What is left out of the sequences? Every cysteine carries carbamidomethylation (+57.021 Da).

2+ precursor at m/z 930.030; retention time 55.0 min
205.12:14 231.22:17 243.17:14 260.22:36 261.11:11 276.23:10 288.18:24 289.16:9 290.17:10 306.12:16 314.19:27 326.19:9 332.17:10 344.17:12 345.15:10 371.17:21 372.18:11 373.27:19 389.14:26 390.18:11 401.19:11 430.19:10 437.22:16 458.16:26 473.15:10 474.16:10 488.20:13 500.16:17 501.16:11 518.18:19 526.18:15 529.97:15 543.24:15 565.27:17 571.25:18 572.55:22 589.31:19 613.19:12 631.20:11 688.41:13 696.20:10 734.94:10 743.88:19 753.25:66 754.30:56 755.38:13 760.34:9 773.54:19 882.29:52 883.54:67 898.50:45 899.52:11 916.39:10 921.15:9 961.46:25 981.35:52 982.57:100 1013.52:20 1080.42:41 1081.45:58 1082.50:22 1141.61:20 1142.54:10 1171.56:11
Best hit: LAESGIFKDPIVTDILK (prob. 99%)
Modifications: none; Chemical formula: C86H143N19O26; Theoretical neutral mass: 1858.0452 Da; Matched intensity: 29%; Bond coverage: 12 of 16; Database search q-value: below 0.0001; From protein: Peptide methionine sulfoxide reductase MsrA (msrA, P54154); Protein positions: 119-135; Protein's organism: Bacillus subtilis
Explained peaks: 243.17 (y(2)-NH3), 260.22 (y(2)), 314.19 (b(3)), 373.27 (y(3)), 401.19 (b(4)), 430.19 (a(5)), 458.16 (b(5)), 488.20 (y(4)), 543.24 (a(6)), 571.25 (b(6)), 589.31 (y(5)), 688.41 (y(6)), 773.54 (y(14)(2+)), 898.50 (y(8)), 899.52 (y(8) 13C), 921.15 (precursor-H2O(2+)), 961.46 (b(9)), 1013.52 (y(9)), 1141.61 (y(10)), 1142.54 (y(10) 13C), 1171.56 (b(11))

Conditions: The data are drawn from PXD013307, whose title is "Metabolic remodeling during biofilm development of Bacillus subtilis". Sampled organism(s): Bacillus subtilis subsp. subtilis NCIB 3610 = ATCC 6051 = DSM 10. Recorded for this sample: strain: NCIB 3610; material: pellicle biofilm cells; time: 32 h. The digest was prepared with trypsin. Precursor fragmentation: HCD. Fragments were measured at unit resolution, so match them within 0.5 m/z.